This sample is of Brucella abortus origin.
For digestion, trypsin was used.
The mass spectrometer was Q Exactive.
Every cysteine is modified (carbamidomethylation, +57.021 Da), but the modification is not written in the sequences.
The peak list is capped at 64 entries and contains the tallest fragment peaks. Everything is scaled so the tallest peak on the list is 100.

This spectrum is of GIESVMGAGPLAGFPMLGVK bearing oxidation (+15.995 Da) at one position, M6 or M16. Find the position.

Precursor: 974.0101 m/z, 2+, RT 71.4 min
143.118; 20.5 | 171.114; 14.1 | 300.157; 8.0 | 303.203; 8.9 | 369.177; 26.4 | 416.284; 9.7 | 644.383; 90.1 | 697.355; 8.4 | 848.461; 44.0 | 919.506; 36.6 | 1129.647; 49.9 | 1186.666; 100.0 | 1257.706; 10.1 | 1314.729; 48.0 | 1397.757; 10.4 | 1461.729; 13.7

Assigned site M6: GIESVM[+15.9949]GAGPLAGFPMLGVK. M6, not M16, is consistent with y_6 at 644.383, y_11 at 1129.647 and y_12 at 1186.666.

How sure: confident, 99%
Assigned peaks:
- 303.203: y_3
- 416.284: y_4
- 644.383: y_6
- 919.506: y_9
- 1129.647: y_11
- 1186.666: y_12
- 1257.706: y_13
- 1314.729: y_14
- 171.114: b_2
- 300.157: b_3
- 1397.757: y_15-CH4SO
- 369.177: b_4-H2O
- 697.355: b_8-CH4SO
- 143.118: a_2